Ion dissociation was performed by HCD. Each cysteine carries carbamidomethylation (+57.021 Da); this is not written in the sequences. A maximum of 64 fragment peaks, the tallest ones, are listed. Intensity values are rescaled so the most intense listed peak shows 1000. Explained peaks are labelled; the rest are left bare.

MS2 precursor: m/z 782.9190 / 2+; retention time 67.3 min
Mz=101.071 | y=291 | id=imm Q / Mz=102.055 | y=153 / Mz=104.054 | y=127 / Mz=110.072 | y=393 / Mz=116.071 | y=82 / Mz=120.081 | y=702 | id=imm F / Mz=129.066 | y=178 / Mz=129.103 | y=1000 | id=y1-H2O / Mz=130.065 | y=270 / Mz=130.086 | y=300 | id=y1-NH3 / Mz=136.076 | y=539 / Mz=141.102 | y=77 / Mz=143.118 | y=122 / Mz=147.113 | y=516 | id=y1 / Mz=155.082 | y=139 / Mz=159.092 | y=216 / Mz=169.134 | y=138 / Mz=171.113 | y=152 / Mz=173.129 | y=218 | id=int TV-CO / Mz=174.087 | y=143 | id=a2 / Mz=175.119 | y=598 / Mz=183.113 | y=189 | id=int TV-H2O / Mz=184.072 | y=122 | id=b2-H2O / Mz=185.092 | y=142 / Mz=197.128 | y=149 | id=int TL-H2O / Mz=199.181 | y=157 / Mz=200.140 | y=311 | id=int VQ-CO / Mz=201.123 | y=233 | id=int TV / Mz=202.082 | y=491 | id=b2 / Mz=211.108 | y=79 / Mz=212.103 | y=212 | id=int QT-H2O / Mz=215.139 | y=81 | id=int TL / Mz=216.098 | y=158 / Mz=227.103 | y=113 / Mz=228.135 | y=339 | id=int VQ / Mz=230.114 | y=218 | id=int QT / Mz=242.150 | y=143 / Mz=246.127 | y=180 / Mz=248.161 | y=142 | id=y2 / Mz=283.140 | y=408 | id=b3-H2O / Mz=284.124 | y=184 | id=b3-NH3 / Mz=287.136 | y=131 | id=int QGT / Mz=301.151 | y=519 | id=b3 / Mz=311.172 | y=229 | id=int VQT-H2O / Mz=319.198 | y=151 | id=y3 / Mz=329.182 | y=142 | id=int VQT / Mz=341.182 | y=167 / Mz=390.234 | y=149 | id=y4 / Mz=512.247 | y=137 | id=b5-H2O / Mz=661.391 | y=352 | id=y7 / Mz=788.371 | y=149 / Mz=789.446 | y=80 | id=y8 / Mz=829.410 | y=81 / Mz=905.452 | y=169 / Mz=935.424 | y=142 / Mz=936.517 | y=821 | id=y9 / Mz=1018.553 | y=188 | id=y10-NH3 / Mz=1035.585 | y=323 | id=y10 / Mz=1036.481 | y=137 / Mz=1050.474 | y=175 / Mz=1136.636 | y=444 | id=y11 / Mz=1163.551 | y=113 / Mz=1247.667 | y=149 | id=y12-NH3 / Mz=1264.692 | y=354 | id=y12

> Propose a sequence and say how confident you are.
1. NSVQTVFQGTLAATK (99%)

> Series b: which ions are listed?
b2 and b3.

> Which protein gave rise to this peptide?
E3 ubiquitin-protein ligase RNF213 (RNF213, Q63HN8), residues 897 to 911.

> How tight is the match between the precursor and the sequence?
Theory gives m/z 782.9201; the error is then -1.4 ppm.